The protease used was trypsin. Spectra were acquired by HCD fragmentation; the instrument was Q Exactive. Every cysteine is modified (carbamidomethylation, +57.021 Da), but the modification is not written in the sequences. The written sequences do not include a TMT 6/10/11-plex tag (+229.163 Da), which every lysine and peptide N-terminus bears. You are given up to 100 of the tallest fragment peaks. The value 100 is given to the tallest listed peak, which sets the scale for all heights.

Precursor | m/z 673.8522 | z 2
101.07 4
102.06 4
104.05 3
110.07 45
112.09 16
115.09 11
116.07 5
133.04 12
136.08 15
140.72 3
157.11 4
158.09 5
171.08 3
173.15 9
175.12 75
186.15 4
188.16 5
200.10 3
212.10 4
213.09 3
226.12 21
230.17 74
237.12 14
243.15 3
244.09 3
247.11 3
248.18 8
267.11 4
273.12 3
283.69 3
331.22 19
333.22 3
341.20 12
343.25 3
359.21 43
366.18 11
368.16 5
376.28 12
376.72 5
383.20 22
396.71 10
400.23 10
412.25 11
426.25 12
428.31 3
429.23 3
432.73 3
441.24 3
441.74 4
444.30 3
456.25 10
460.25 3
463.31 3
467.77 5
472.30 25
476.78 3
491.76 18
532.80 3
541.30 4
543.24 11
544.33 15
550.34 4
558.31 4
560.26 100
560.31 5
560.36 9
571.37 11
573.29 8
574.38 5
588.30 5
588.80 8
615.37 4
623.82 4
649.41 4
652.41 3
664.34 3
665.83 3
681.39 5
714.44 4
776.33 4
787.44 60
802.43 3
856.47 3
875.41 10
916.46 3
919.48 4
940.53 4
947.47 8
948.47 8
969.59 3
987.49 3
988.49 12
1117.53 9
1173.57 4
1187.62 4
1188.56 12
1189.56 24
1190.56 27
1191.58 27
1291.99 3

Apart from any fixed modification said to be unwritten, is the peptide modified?
No.

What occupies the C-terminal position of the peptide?
Residue: arginine (R).

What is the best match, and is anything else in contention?
ELVTDCPQR (99%)

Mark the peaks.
{"101.07": "imm(Q)", "102.06": "imm(E)", "112.09": "imm(R-NH3)", "133.04": "imm(C(cam))", "157.11": "y1-H2O", "158.09": "y1-NH3", "175.12": "y1", "230.17": "intact tag", "331.22": "a1", "359.21": "b1", "383.20": "y3-NH3", "400.23": "y3", "444.30": "a2", "472.30": "b2", "543.24": "y4-NH3", "560.26": "y4", "571.37": "b3", "776.33": "y6", "787.44": "b5", "875.41": "y7", "919.48": "a6", "947.47": "b6", "948.47": "b6 M+1", "988.49": "y8"}

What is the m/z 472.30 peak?
That peak, m/z 472.30, is b2: the first 2 residues (EL), charge 1+.

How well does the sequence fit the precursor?
The m/z calculates to 673.8504, so the error is +2.6 ppm.

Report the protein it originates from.
Zgc:113162 (zgc:162952, A0A669CKC8), residues 277 to 285.